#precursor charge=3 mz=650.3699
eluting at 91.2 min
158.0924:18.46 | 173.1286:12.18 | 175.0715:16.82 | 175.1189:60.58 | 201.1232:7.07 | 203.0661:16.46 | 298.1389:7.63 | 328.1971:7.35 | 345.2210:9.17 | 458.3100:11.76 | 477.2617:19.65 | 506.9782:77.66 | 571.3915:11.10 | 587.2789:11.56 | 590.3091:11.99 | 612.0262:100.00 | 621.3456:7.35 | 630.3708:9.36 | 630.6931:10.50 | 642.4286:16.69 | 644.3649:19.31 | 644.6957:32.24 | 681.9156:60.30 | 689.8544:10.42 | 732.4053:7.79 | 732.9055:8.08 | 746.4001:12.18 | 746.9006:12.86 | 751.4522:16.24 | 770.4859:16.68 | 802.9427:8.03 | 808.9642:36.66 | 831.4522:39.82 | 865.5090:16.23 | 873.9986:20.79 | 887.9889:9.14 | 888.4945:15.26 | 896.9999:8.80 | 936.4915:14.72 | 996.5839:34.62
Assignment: DSLDRPLRPEQAILGLR, confident
Mods: none
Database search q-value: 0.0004
Protein: 3-isopropylmalate dehydrogenase (leuB, Q1LKH7)
Taxon: Cupriavidus metallidurans
Termini: one end was not made by the enzyme
Order not shown by the fragments: L3-R5, P6-R8, P9-E10
Identified fragments: 612.03 is y16 3+, 175.12 is y1, 681.92 is y12 2+, 831.45 is b15 2+, 808.96 is y14-NH3 2+, 996.58 is y9, 644.70 is precursor-NH3 3+, 477.26 is b8 2+, 644.36 is precursor-H2O 3+, 158.09 is y1-NH3, 175.07 is a2, 642.43 is y6, 770.49 is y7, 203.07 is b2, 751.45 is y13-NH3 2+, 865.51 is y15-NH3 2+, 888.49 is b16 2+ M+1, 936.49 is b8-NH3, 746.90 is b13 2+ M+1, 746.40 is b13 2+, 173.13 is internal-SL-CO, 590.31 is b10 2+, 458.31 is y4, 587.28 is b5, 571.39 is y5, 689.85 is b12 2+, 345.22 is y3, 887.99 is b16 2+, 802.94 is b14 2+, 298.14 is b3-H2O, 328.20 is y3-NH3, 201.12 is internal-SL

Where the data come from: Sample: Cupriavidus metallidurans CH34. Sample details: medium: Tris-buffered mineral salt medium with sodium gluconate. Peptides were produced with trypsin as the protease. Instrument used: Orbitrap Exploris 480. Fragmentation used: HCD.